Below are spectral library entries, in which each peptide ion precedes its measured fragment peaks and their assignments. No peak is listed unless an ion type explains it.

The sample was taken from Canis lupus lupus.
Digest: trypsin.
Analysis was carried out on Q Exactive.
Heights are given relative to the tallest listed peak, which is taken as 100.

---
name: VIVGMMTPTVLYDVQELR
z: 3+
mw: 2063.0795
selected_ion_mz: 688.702
productMz: [922.458, 759.395, 185.164, 644.369, 1035.541, 213.158, 1332.710, 545.301, 175.118, 288.201, 732.375, 912.467, 173.127, 201.122, 1134.608, 417.243, 930.468, 714.362, 631.330, 280.164, 298.174, 279.096, 421.153, 288.136]
int: [100, 78, 64, 51, 47, 45, 33, 30, 19, 18, 16, 14, 14, 14, 13, 13, 12, 10, 8, 7, 7, 7, 7, 7]
annotation: ["y7", "y6", "a2", "y5", "y8", "b2", "y11", "y4", "y1", "y2", "b7", "b9-H2O", "int(TV-CO)", "int(TV)", "y9", "y3", "b9", "b7-H2O", "b6", "int(PTV-H2O)", "int(PTV)", "int(YD)", "int(GMMT)", "int(VGM)"]
Estimated confidence: 0.99

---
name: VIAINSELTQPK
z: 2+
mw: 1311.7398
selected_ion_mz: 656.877
productMz: [185.164, 213.159, 1100.590, 916.469, 284.195, 1029.553, 244.164, 802.427, 157.133, 473.269, 586.354, 185.128, 715.395, 355.195, 129.102, 372.225, 899.442, 354.213, 147.112, 299.170, 101.071, 1083.569, 202.081, 444.208]
int: [100, 79, 70, 68, 58, 28, 25, 24, 24, 15, 13, 13, 10, 8, 8, 8, 8, 7, 7, 7, 6, 6, 6, 6]
annotation: ["a2", "b2", "y10", "y8", "b3", "y9", "y2", "y7", "int(IA-CO)", "y4", "y5", "int(IA)", "y6", "y3-NH3", "y1-H2O", "y3", "y8-NH3", "y3-H2O", "y1", "int(AIN)", "imm Q", "y10-NH3", "int(NS)", "int(INSE)"]
Estimated confidence: 0.99

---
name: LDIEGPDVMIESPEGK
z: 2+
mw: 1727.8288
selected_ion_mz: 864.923
productMz: [1258.595, 1201.569, 890.424, 229.117, 430.228, 517.260, 646.303, 1387.640, 759.386, 342.200, 201.122, 243.132, 204.134, 415.180, 989.496, 358.158, 270.108, 1369.621, 215.138, 471.242, 1104.520, 601.292, 300.155, 312.155, 369.176, 628.288, 443.247, 129.101, 147.112, 742.345, 213.086, 1240.583]
int: [100, 65, 64, 56, 55, 49, 38, 34, 33, 30, 28, 21, 19, 17, 16, 15, 12, 11, 11, 10, 9, 9, 9, 9, 9, 8, 8, 8, 8, 8, 7, 7]
annotation: ["y12", "y11", "y8", "b2", "y4", "y5", "y6", "y13", "y7", "b3", "a2", "int(IE)", "y2", "int(DIEG)", "y9", "int(DIE)", "int(GPD)", "y13-H2O", "int(IE-CO)", "b4", "y10", "y11(2+)", "int(IEG)", "int(PDV)", "int(GPDV)", "y6-H2O", "a4", "y1-H2O", "y1", "y14-NH3(2+)", "int(PD)", "y12-H2O"]
Estimated confidence: 0.99

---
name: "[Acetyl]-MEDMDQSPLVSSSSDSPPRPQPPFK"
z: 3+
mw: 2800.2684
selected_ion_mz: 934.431
productMz: [961.998, 1005.515, 418.126, 245.076, 807.396, 1613.789, 488.285, 1127.056, 1150.631, 856.931, 1063.602, 1061.033, 1069.544, 303.099, 879.283, 491.142, 1526.753, 227.065, 763.879, 211.143, 575.818, 549.167, 1439.723, 397.243, 1712.854, 1250.097, 1352.690, 247.074, 1118.552, 298.175, 913.470, 1192.585, 532.303, 310.211, 244.091]
int: [100, 55, 51, 48, 43, 32, 31, 28, 27, 24, 22, 19, 16, 15, 14, 13, 12, 12, 11, 11, 9, 9, 9, 8, 8, 8, 8, 7, 7, 7, 7, 6, 6, 6, 6]
annotation: ["y18(2+)", "y19(2+)", "b3", "int(ED)", "y15(2+)", "y15", "y4", "y21(2+)", "y10", "y16(2+)", "y9", "y20-NH3(2+)", "y20(2+)", "b2", "b7", "int(EDMD)", "y14", "int(ED-H2O)", "y14(2+)", "int(PL)", "y10(2+)", "b4", "y13", "int(SPLV)", "y16", "y23(2+)", "y12", "int(DM)", "y21-NH3(2+)", "int(SPL)", "y17(2+)", "y22(2+)", "y9(2+)", "int(PLV)", "int(DQ)"]
Estimated confidence: 0.99

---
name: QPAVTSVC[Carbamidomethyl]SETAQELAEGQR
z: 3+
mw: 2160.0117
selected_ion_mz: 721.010
productMz: [560.278, 930.460, 673.361, 802.403, 360.198, 489.240, 1001.499, 913.435, 1102.546, 665.361, 480.244, 379.197, 175.118, 843.397, 825.390, 258.108, 683.372, 456.729, 1041.462, 1059.474, 584.300, 566.291, 200.102, 217.081, 1213.550, 1142.510]
int: [100, 94, 93, 87, 58, 48, 46, 33, 32, 30, 29, 25, 23, 21, 20, 19, 19, 16, 15, 12, 12, 12, 12, 11, 11, 11]
annotation: ["y5", "y8", "y6", "y7", "y3", "y4", "y9", "y8-NH3", "y10", "b7-H2O", "b5-NH3", "b4-NH3", "y1", "b8", "b8-H2O", "int(QE)", "b7", "y8-H2O(2+)", "b10-H2O", "b10", "b6", "b6-H2O", "int(AQ)", "int(SE)", "b12-H2O", "b11-H2O"]
Estimated confidence: 0.99